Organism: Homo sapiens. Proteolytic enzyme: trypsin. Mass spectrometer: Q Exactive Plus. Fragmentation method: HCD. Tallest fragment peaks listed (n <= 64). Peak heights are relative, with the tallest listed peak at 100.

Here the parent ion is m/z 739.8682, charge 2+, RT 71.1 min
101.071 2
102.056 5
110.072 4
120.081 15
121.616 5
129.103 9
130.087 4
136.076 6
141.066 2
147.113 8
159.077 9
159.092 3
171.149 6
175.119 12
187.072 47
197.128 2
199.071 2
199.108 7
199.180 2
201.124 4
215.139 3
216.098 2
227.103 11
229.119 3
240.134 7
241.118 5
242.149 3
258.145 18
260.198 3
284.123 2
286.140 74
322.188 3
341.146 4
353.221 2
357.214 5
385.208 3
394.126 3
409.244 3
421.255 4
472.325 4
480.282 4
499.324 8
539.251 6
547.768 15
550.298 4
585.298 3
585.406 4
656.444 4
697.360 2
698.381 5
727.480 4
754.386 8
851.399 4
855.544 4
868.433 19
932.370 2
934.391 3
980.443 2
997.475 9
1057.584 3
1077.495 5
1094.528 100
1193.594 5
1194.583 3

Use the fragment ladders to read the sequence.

Precursor neutral mass is 1477.722 Da (m/z 739.8682, charge state 2+).

y fragments, read from the C-terminus, starting with one water and one proton (19.018):
y1 175.119: +156.101 = R
y2 322.188: +147.069 = F
y3 421.255: +99.067 = V
y4 550.298: +129.043 = E
y6 754.386: +204.088 = tentatively F + G, order unknown
y7 868.433: +114.047 = N
y8 997.475: +129.042 = E
y9 1094.528: +97.053 = P
y10 1193.594: +99.066 = V
Between the last y ion and the whole peptide (MH+): 285.14 = tentatively E + R, or V + W, order unknown

From a start of one proton (1.007), the b ions read from the N-terminal end:
b? 187.072: +186.065 = tentatively W, or A + D, or E + G, order unknown
b? 286.140: +99.068 = V
b? 385.208: +99.068 = V

Putting the steps together: <gap 186.065>VVPEN<gap 204.088>EVFR. This is not a full sequence.

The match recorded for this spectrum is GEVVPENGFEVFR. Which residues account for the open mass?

The gap of 186.065 is GE, calculated 186.064.
The gap of 204.088 is GF, calculated 204.090.
The peptide's calculated mass is 1477.720 Da.

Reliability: 0.99
Assigned peaks: 1094.528 = y(9)+, 286.140 = b(3)+, 187.072 = b(2)+, 868.433 = y(7)+, 258.145 = a(3)+, 547.768 = y(9)++, 120.081 = imm F, 175.119 = y(1)+, 227.103 = PE internal, 997.475 = y(8)+, 159.077 = a(2)+, 754.386 = y(6)+, 199.108 = PE-CO internal, 539.251 = y(9)-NH3++, 1077.495 = y(9)-NH3+, 357.214 = a(4)+, 1193.594 = y(10)+, 102.056 = imm E, 421.255 = y(3)+, 201.124 = EV-CO internal, 550.298 = y(4)+, 341.146 = PEN internal, 851.399 = y(7)-NH3+, 322.188 = y(2)+, 229.119 = EV internal, 385.208 = b(4)+, 980.443 = y(8)-NH3+, 197.128 = VP internal